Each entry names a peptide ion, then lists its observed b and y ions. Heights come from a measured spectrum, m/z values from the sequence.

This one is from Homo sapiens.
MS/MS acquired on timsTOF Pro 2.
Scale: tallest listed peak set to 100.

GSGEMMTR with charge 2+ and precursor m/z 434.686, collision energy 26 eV
• m/z 276.167 intensidad 8 [y2]
• m/z 331.125 intensidad 12 [b4]
• m/z 407.207 intensidad 30 [y3]
• m/z 538.248 intensidad 69 [y4]
• m/z 667.290 intensidad 35 [y5]
• m/z 724.312 intensidad 100 [y6]

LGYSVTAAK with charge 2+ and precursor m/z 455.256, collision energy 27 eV
• m/z 218.150 intensidad 13 [y2]
• m/z 289.187 intensidad 4 [y3]
• m/z 390.235 intensidad 14 [y4]
• m/z 489.303 intensidad 35 [y5]
• m/z 520.277 intensidad 4 [b5]
• m/z 576.335 intensidad 94 [y6]
• m/z 621.324 intensidad 2 [b6]
• m/z 739.398 intensidad 57 [y7]
• m/z 763.398 intensidad 13 [b8]
• m/z 796.420 intensidad 100 [y8]

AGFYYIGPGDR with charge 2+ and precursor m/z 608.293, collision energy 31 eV
• m/z 276.134 intensidad 21 [b3]
• m/z 290.146 intensidad 28 [y2]
• m/z 347.167 intensidad 27 [y3]
• m/z 439.198 intensidad 15 [b4]
• m/z 444.220 intensidad 41 [y4]
• m/z 501.242 intensidad 72 [y5]
• m/z 602.261 intensidad 18 [b5]
• m/z 614.326 intensidad 33 [y6]
• m/z 715.345 intensidad 19 [b6]
• m/z 772.366 intensidad 20 [b7]
• m/z 777.389 intensidad 100 [y7]
• m/z 869.419 intensidad 18 [b8]
• m/z 940.452 intensidad 13 [y8]
• m/z 1087.521 intensidad 9 [y9]
• m/z 1144.542 intensidad 18 [y10]

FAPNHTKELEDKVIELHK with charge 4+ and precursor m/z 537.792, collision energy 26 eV
• m/z 284.172 intensidad 74 [y2]
• m/z 491.290 intensidad 99 [y8++]
• m/z 526.298 intensidad 100 [y4]
• m/z 584.293 intensidad 94 [b10++]
• m/z 639.382 intensidad 69 [y5]
• m/z 668.315 intensidad 44 [b6]
• m/z 676.875 intensidad 100 [y11++]
• m/z 705.854 intensidad 71 [b12++]
• m/z 738.451 intensidad 93 [y6]
• m/z 791.446 intensidad 62 [y13++]
• m/z 859.975 intensidad 76 [y14++]
• m/z 916.997 intensidad 87 [y15++]
• m/z 981.573 intensidad 32 [y8]

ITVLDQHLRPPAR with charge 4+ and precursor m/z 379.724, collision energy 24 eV
• m/z 215.139 intensidad 15 [b2]
• m/z 404.222 intensidad 19 [b7++]
• m/z 423.756 intensidad 11 [y7++]
• m/z 440.262 intensidad 33 [y4]
• m/z 487.786 intensidad 20 [y8++]
• m/z 545.299 intensidad 44 [y9++]
• m/z 596.363 intensidad 7 [y5]
• m/z 601.841 intensidad 100 [y10++]
• m/z 651.375 intensidad 26 [y11++]
• m/z 709.447 intensidad 6 [y6]

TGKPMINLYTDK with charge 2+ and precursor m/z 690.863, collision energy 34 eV
• m/z 287.171 intensidad 44 [b3]
• m/z 363.187 intensidad 46 [y3]
• m/z 384.224 intensidad 51 [b4]
• m/z 515.265 intensidad 59 [b5]
• m/z 526.251 intensidad 42 [y4]
• m/z 628.349 intensidad 36 [b6]
• m/z 639.335 intensidad 17 [y5]
• m/z 742.392 intensidad 45 [b7]
• m/z 753.378 intensidad 18 [y6]
• m/z 855.476 intensidad 21 [b8]
• m/z 866.462 intensidad 35 [y7]
• m/z 997.502 intensidad 18 [y8]
• m/z 1018.539 intensidad 22 [b9]
• m/z 1094.555 intensidad 100 [y9]
• m/z 1234.614 intensidad 29 [b11]

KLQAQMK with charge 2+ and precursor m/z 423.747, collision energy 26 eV
• m/z 242.186 intensidad 20 [b2]
• m/z 278.153 intensidad 16 [y2]
• m/z 370.245 intensidad 9 [b3]
• m/z 406.212 intensidad 12 [y3]
• m/z 441.282 intensidad 9 [b4]
• m/z 477.249 intensidad 47 [y4]
• m/z 569.341 intensidad 8 [b5]
• m/z 605.308 intensidad 76 [y5]
• m/z 700.381 intensidad 13 [b6]
• m/z 718.392 intensidad 100 [y6]

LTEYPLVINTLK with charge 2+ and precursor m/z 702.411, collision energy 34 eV
• m/z 215.139 intensidad 25 [b2]
• m/z 344.182 intensidad 16 [b3]
• m/z 361.245 intensidad 16 [y3]
• m/z 475.287 intensidad 28 [y4]
• m/z 507.245 intensidad 59 [b4]
• m/z 588.372 intensidad 31 [y5]
• m/z 604.298 intensidad 19 [b5]
• m/z 687.440 intensidad 32 [y6]
• m/z 717.382 intensidad 11 [b6]
• m/z 800.524 intensidad 12 [y7]
• m/z 816.450 intensidad 17 [b7]
• m/z 897.577 intensidad 100 [y8]
• m/z 929.534 intensidad 9 [b8]
• m/z 1043.577 intensidad 11 [b9]
• m/z 1060.640 intensidad 31 [y9]
• m/z 1144.625 intensidad 6 [b10]
• m/z 1189.683 intensidad 29 [y10]
• m/z 1290.730 intensidad 16 [y11]

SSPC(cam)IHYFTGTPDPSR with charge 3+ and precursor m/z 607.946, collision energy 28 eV
• m/z 262.151 intensidad 17 [y2]
• m/z 286.145 intensidad 36 [y5++]
• m/z 359.204 intensidad 42 [y3]
• m/z 474.231 intensidad 20 [y4]
• m/z 489.238 intensidad 23 [y9++]
• m/z 571.283 intensidad 100 [y5]
• m/z 575.753 intensidad 21 [b10++]
• m/z 626.277 intensidad 7 [b11++]
• m/z 639.299 intensidad 43 [y11++]
• m/z 672.331 intensidad 27 [y6]
• m/z 682.298 intensidad 12 [b6]
• m/z 695.841 intensidad 24 [y12++]
• m/z 729.353 intensidad 28 [y7]
• m/z 775.856 intensidad 33 [y13++]
• m/z 824.359 intensidad 17 [b15++]
• m/z 824.383 intensidad 36 [y14++]
• m/z 830.400 intensidad 32 [y8]
• m/z 977.469 intensidad 15 [y9]
• m/z 992.429 intensidad 13 [b8]
• m/z 1140.532 intensidad 12 [y10]
• m/z 1251.546 intensidad 4 [b11]
• m/z 1277.591 intensidad 8 [y11]

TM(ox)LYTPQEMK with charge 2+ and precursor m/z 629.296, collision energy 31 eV
• m/z 249.090 intensidad 53 [b2]
• m/z 362.174 intensidad 91 [b3]
• m/z 525.238 intensidad 43 [b4]
• m/z 632.307 intensidad 60 [y5]
• m/z 733.355 intensidad 100 [y6]
• m/z 896.418 intensidad 42 [y7]
• m/z 980.439 intensidad 43 [b8]
• m/z 1009.502 intensidad 53 [y8]
• m/z 1156.538 intensidad 35 [y9]